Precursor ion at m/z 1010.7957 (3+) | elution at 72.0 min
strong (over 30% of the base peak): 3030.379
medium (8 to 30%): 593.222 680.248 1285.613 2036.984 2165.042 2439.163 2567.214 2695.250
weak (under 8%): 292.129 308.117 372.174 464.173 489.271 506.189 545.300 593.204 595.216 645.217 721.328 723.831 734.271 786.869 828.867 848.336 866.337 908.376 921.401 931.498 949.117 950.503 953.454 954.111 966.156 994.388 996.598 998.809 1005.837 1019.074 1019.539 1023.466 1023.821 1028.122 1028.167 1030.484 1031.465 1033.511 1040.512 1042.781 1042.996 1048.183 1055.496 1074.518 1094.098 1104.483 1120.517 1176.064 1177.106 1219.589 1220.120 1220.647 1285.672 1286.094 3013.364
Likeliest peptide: GDYQESWQPALVSEKDLYEAQDMAEK - 0.90
PTMs: none | Precursor mass error: +1.7 ppm | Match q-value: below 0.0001 | Protein match: Formate-dependent phosphoribosylglycinamide formyltransferase (purT, A0A1M5FZA7) | Position in protein: 217-242 | Organism: Flavobacterium johnsoniae | Observed mass: 3029.365 Da | Stretches of unproven order: G1-Y3, P9-V12, S13-Y18, E19-A20, Q21-K26
Annotation:
b4 464.173
b5 593.222
b6 680.248
y6 721.328
y14 2+ 828.867
b7-H2O 848.336
b7 866.337
y8 921.401
b8 994.388
b18 2+ 1055.496
y19-NH3 2+ 1074.518
y20 2+ 1176.064
y21 2+ 1219.589
y18 2036.984
y19 2165.042
y22 2567.214
y23 2695.250
precursor 3030.379

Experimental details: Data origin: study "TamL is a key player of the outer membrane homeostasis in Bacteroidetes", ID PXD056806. Source organism: Flavobacterium johnsoniae. Sample details: medium: CYE medium. Proteins were cut into peptides with trypsin. Instrument = timsTOF Pro.